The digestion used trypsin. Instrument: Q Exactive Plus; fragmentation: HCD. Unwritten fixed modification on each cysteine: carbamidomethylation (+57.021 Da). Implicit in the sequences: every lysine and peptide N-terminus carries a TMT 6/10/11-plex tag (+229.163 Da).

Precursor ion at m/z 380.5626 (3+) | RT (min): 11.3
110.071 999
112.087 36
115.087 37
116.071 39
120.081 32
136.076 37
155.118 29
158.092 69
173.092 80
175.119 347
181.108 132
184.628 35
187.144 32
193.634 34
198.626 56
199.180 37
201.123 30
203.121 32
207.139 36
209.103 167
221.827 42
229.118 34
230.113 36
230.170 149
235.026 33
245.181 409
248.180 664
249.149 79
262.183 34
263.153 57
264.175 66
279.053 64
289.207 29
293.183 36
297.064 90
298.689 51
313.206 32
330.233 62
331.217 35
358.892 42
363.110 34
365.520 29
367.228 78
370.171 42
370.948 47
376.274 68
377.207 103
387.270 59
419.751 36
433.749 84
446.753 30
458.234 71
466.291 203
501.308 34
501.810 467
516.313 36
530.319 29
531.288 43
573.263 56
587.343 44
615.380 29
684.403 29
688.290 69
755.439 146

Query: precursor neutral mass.
Neutral mass: 1138.666 Da; formula: (m/z − 1.00728) × 3.

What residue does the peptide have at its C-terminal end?
R, arginine.

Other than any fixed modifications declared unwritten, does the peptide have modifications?
No modification to report.

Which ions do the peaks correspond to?
y1 +R at 175.119; y3 +LV at 387.270; y4 +E at 516.313; y5 +V at 615.380; b1 +H at 367.228; b3^2 +AS at 263.153; b5^2 +VE at 377.207; b6^2 +L at 433.749; y1-NH3 at 158.092; y6-H2O at 684.403; y7-H2O at 755.439; immonium H at 110.071; immonium R-NH3 at 112.087; tag ion at 230.170

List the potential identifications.
HASVELVR
ID confidence: 99%
Alternative assignments: n/a

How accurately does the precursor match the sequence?
The deviation from the calculated m/z of 380.5627 is -0.2 ppm.